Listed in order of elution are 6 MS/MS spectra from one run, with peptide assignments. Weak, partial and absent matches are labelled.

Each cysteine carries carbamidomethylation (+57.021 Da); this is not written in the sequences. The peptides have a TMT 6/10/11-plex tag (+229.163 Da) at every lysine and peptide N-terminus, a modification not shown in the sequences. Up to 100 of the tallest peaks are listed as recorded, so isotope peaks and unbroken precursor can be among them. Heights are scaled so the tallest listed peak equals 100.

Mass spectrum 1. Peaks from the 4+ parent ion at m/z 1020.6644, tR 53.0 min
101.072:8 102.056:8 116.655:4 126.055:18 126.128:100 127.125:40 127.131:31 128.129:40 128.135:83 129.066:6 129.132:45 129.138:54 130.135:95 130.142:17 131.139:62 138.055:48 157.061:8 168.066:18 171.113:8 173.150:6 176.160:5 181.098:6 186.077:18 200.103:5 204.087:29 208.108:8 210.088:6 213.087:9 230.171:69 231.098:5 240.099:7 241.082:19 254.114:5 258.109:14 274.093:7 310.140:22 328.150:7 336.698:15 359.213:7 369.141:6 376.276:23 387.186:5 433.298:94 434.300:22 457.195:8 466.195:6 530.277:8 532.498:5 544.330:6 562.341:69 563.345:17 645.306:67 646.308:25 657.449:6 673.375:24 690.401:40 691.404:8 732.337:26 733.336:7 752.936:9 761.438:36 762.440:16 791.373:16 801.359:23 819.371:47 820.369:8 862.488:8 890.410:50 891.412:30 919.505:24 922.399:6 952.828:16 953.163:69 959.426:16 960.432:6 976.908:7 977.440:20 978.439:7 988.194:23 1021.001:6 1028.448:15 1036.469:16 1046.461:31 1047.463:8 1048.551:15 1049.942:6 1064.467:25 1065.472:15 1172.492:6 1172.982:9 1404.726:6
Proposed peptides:
1. EGGGDSSASSPT(ph)EEEQEQGEMS(ph)ACSDEGTAQEGK, probability 0.30
2. EGGGDSSASSPT(ph)EEEQEQGEMSACS(ph)DEGTAQEGK, probability 0.25
3. EGGGDSSASS(ph)PTEEEQEQGEMS(ph)ACSDEGTAQEGK, probability 0.10
4. EGGGDSSASS(ph)PT(ph)EEEQEQGEMSACSDEGTAQEGK, probability 0.10
Same sequence; the site is what is uncertain.
Fragment matches under the best match: [(101.072, "imm(Q)"), (102.056, "imm(E)"), (126.128, "reporter"), (127.125, "reporter"), (127.131, "reporter"), (128.129, "reporter"), (128.135, "reporter"), (129.132, "reporter"), (129.138, "reporter"), (130.135, "reporter"), (130.142, "reporter"), (131.139, "reporter"), (200.103, "int. AQ"), (230.171, "cleaved tag"), (240.099, "int. EQ-18"), (258.109, "int. EQ"), (336.698, "y4-18^2"), (359.213, "b1"), (376.276, "y1"), (433.298, "y2"), (434.300, "y2+i"), (530.277, "b4"), (544.330, "y3-18"), (562.341, "y3"), (563.345, "y3+i"), (645.306, "b5"), (646.308, "b5+i"), (673.375, "y4-17"), (690.401, "y4"), (691.404, "y4+i"), (732.337, "b6"), (733.336, "b6+i"), (761.438, "y5"), (762.440, "y5+i"), (791.373, "a7"), (801.359, "b7-18"), (819.371, "b7"), (820.369, "b7+i"), (862.488, "y6"), (890.410, "b8"), (891.412, "b8+i"), (919.505, "y7"), (959.426, "b9-18"), (960.432, "b9-18+i"), (977.440, "b9"), (978.439, "b9+i"), (1046.461, "b10-18"), (1047.463, "b10-18+i"), (1048.551, "y8"), (1064.467, "b10"), (1065.472, "b10+i")]

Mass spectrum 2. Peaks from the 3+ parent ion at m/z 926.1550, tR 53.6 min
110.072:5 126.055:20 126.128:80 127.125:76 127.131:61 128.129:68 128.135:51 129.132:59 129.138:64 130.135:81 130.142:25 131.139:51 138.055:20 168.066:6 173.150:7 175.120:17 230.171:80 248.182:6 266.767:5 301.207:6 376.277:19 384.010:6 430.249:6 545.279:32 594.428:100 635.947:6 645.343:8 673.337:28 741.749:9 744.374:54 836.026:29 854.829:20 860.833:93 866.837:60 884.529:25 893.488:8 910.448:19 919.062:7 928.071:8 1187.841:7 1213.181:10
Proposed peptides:
1. AEDGAAPS(ph)PSSET(ph)PKKK, probability 0.90
2. AEDGAAPS(ph)PS(ph)SETPKKK, probability 0.05
Same sequence; the site is what is uncertain.
Fragment matches under the best match: [(126.128, "reporter"), (127.125, "reporter"), (127.131, "reporter"), (128.129, "reporter"), (128.135, "reporter"), (129.132, "reporter"), (129.138, "reporter"), (130.135, "reporter"), (130.142, "reporter"), (131.139, "reporter"), (230.171, "cleaved tag"), (301.207, "b1"), (376.277, "y1"), (430.249, "b2"), (545.279, "b3"), (594.428, "y4^2"), (635.947, "y5-98^2"), (645.343, "a5"), (673.337, "b5"), (744.374, "b6"), (836.026, "y9-98^2"), (893.488, "precursor-98^3"), (910.448, "b8-98"), (1187.841, "y4")]

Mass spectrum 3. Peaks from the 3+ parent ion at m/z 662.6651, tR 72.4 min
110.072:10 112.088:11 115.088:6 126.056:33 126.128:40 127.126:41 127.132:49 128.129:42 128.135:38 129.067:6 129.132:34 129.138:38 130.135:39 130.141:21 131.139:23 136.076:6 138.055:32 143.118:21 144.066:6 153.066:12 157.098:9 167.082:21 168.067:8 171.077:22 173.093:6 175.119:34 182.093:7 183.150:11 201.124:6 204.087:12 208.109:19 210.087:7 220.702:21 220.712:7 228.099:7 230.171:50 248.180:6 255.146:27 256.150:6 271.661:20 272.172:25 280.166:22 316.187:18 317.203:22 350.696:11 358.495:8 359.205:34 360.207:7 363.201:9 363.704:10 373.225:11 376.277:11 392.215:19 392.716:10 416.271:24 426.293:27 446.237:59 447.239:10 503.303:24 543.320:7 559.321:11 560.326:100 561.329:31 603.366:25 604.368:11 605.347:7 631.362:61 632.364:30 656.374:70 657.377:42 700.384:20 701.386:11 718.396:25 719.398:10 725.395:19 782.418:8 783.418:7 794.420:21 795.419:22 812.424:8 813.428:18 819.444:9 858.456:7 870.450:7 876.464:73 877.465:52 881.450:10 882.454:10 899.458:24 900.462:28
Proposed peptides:
1. SVSGASTGLSSS(ph)PLSSPR, probability 0.95
Fragment matches: [(112.088, "imm(R-17)"), (126.128, "reporter"), (127.126, "reporter"), (127.132, "reporter"), (128.129, "reporter"), (128.135, "reporter"), (129.067, "int. GA"), (129.132, "reporter"), (129.138, "reporter"), (130.135, "reporter"), (130.141, "reporter"), (131.139, "reporter"), (175.119, "y1"), (201.124, "int. LS"), (230.171, "cleaved tag"), (255.146, "y2-17"), (256.150, "y2-17+i"), (272.172, "y2"), (280.166, "y5^2"), (317.203, "b1"), (359.205, "y3"), (360.207, "y3+i"), (363.201, "y7-98^2"), (416.271, "b2"), (446.237, "y4"), (447.239, "y4+i"), (503.303, "b3"), (559.321, "y5"), (560.326, "b4"), (561.329, "b4+i"), (603.366, "a5"), (604.368, "a5+i"), (631.362, "b5"), (632.364, "b5+i"), (656.374, "y6"), (657.377, "y6+i"), (700.384, "b6-18"), (701.386, "b6-18+i"), (718.396, "b6"), (719.398, "b6+i"), (725.395, "y7-98"), (812.424, "y8-98"), (819.444, "b7"), (858.456, "b8-18"), (876.464, "b8"), (877.465, "b8+i"), (899.458, "y9-98")]

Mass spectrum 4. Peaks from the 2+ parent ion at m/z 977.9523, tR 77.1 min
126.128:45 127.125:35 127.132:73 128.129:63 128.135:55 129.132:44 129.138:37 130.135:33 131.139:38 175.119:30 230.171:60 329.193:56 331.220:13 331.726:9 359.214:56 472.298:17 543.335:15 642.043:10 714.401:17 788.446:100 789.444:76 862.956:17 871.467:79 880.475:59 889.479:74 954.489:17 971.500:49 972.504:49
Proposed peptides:
1. ELAGNSS(ph)TPPPVS(ph)PGR, probability 0.45
2. ELAGNSST(ph)PPPVS(ph)PGR, probability 0.35
3. ELAGNS(ph)STPPPVS(ph)PGR, probability 0.15
Same sequence; the site is what is uncertain.
Fragment matches under the best match: [(126.128, "reporter"), (127.125, "reporter"), (127.132, "reporter"), (128.129, "reporter"), (128.135, "reporter"), (129.132, "reporter"), (129.138, "reporter"), (130.135, "reporter"), (131.139, "reporter"), (175.119, "y1"), (230.171, "cleaved tag"), (329.193, "y3"), (331.220, "a1"), (359.214, "b1"), (472.298, "b2"), (543.335, "b3"), (714.401, "b5"), (788.446, "y8-98"), (789.444, "y8-98+i"), (971.500, "b8-98"), (972.504, "b8-98+i")]

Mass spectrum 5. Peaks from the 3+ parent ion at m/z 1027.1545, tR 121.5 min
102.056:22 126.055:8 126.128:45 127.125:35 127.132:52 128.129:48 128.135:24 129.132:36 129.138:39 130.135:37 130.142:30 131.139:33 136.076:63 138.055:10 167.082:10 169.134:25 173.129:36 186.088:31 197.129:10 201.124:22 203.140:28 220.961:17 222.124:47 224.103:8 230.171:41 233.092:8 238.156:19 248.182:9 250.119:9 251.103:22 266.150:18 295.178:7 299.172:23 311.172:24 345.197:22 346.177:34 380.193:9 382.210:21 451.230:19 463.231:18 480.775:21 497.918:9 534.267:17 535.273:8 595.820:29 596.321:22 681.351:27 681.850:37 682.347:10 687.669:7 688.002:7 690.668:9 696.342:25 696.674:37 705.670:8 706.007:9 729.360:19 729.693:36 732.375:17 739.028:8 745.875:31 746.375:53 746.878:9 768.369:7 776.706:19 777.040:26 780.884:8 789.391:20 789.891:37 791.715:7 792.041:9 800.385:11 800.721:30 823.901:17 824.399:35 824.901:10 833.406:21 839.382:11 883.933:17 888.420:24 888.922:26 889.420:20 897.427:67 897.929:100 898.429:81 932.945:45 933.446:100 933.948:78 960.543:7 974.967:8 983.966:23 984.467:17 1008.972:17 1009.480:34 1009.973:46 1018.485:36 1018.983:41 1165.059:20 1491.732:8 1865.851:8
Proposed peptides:
1. DKEETEGNESSEATSPVNAIY(ph)SLA, probability 0.35
2. DKEETEGNESSEATS(ph)PVNAIYSLA, probability 0.20
3. DKEETEGNESS(ph)EATSPVNAIYSLA, probability 0.20
4. DKEETEGNES(ph)SEATSPVNAIYSLA, probability 0.10
Same sequence; the site is what is uncertain.
Fragment matches under the best match: [(102.056, "imm(E)"), (126.128, "reporter"), (127.125, "reporter"), (127.132, "reporter"), (128.129, "reporter"), (128.135, "reporter"), (129.132, "reporter"), (129.138, "reporter"), (130.135, "reporter"), (130.142, "reporter"), (131.139, "reporter"), (136.076, "imm(Y)"), (203.140, "y2"), (230.171, "cleaved tag"), (299.172, "int. NAI"), (311.172, "int. PVN"), (345.197, "b1"), (382.210, "int. PVNA"), (480.775, "b4^2"), (595.820, "b6^2"), (596.321, "b6^2+i"), (681.351, "b8^2"), (681.850, "b8^2+i"), (682.347, "b8^2+2i"), (745.875, "b9^2"), (746.375, "b9^2+i"), (746.878, "b9^2+2i"), (780.884, "b10-17^2"), (789.391, "b10^2"), (789.891, "b10^2+i"), (823.901, "b11-18^2"), (824.399, "b11-17^2"), (824.901, "b11-17^2+i"), (888.420, "b12-18^2"), (888.922, "b12-18^2+i"), (889.420, "b12-18^2+2i"), (897.427, "b12^2"), (897.929, "b12^2+i"), (898.429, "b12^2+2i"), (932.945, "b13^2"), (933.446, "b13^2+i"), (933.948, "b13^2+2i"), (960.543, "b4"), (1009.480, "y9-18")]

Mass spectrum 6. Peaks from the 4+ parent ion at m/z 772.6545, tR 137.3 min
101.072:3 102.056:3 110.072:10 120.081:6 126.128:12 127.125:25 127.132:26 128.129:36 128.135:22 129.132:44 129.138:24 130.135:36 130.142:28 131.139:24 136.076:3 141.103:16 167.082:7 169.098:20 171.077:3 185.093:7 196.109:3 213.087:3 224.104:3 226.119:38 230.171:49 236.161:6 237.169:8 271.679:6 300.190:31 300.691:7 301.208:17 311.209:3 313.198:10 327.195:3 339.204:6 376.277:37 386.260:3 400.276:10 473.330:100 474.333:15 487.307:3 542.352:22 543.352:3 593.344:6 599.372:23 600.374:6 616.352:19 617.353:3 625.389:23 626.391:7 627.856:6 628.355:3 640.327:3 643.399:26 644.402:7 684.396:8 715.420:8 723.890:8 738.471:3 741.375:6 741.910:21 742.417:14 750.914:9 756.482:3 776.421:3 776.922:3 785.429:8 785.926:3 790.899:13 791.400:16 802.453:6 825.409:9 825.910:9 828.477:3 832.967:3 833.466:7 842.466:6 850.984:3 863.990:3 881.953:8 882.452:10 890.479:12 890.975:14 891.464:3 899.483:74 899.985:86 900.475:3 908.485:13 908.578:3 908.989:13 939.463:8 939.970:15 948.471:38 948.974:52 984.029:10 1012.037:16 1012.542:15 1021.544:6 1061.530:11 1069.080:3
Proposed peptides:
1. AVSEVSINRS(ph)LDSLDPAGLLTS(ph)PK, probability 0.99
Fragment matches: [(102.056, "imm(E)"), (126.128, "reporter"), (127.125, "reporter"), (127.132, "reporter"), (128.129, "reporter"), (128.135, "reporter"), (129.132, "reporter"), (129.138, "reporter"), (130.135, "reporter"), (130.142, "reporter"), (131.139, "reporter"), (141.103, "int. PA-28"), (169.098, "int. PA"), (185.093, "int. DP-28"), (213.087, "int. DP"), (226.119, "int. PAG"), (230.171, "cleaved tag"), (237.169, "y2^2"), (271.679, "y3-98^2"), (300.190, "int. VSI"), (301.208, "b1"), (339.204, "int. PAGL"), (376.277, "y1"), (400.276, "b2"), (473.330, "y2"), (474.333, "y2+i"), (487.307, "b3"), (542.352, "y3-98"), (543.352, "y3-98+i"), (593.344, "b9^2"), (616.352, "b4"), (617.353, "b4+i"), (627.856, "b10-98^2"), (628.355, "b10-98^2+i"), (640.327, "y3"), (643.399, "y4-98"), (644.402, "y4-98+i"), (684.396, "b11-98^2"), (715.420, "b5"), (741.375, "y4"), (741.910, "b12-98^2"), (742.417, "b12-98^2+i"), (756.482, "y5-98"), (785.429, "b13-98^2"), (785.926, "b13-98^2+i"), (790.899, "b12^2"), (791.400, "b12^2+i"), (802.453, "b6"), (825.409, "b13-18^2"), (825.910, "b13-18^2+i"), (881.953, "b14-18^2"), (882.452, "b14-17^2"), (899.483, "b15-98^2"), (899.985, "b15-98^2+i"), (939.463, "b15-18^2"), (939.970, "b15-18^2+i"), (948.471, "b15^2"), (948.974, "b15^2+i"), (1012.037, "b18-98^2"), (1012.542, "b18-98^2+i")]

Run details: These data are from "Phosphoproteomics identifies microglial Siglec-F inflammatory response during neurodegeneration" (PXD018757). Species of origin: Mus musculus. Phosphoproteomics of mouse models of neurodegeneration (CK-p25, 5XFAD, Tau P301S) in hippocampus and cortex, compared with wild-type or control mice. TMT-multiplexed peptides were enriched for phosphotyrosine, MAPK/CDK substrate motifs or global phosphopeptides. Recorded for this sample: method: TMT labelled, phosphopeptide enrichment, LC-MS/MS. Digestion protease: trypsin. Precursors were fragmented using HCD.